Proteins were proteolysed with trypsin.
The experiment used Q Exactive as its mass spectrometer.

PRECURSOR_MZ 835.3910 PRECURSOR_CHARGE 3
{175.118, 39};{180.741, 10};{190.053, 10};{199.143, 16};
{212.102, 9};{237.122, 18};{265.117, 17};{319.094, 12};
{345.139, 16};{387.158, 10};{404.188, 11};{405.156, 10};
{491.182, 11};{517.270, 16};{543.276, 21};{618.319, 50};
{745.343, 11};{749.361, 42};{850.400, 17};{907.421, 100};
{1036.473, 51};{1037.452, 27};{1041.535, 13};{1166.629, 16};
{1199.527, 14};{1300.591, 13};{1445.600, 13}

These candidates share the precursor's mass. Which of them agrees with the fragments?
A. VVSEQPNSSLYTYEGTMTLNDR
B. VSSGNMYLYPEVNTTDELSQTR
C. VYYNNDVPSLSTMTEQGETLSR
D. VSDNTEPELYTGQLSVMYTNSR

A, peptide VVSEQPNSSLYTYEGTMTLNDR. Match counts for b and y ions: 13 for A, 1 for B, 1 for C and 1 for D.

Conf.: high, 99%
Fragment matches: 175.118 (y1), 199.143 (b2), 212.102 (int PN), 237.122 (int YT-CO), 265.117 (int YT), 345.139 (int SEQ), 387.158 (y3-NH3), 404.188 (y3), 517.270 (y4), 543.276 (b5), 618.319 (y5), 749.361 (y6), 850.400 (y7), 907.421 (y8), 1036.473 (y9), 1041.535 (b10), 1199.527 (y10), 1300.591 (y11)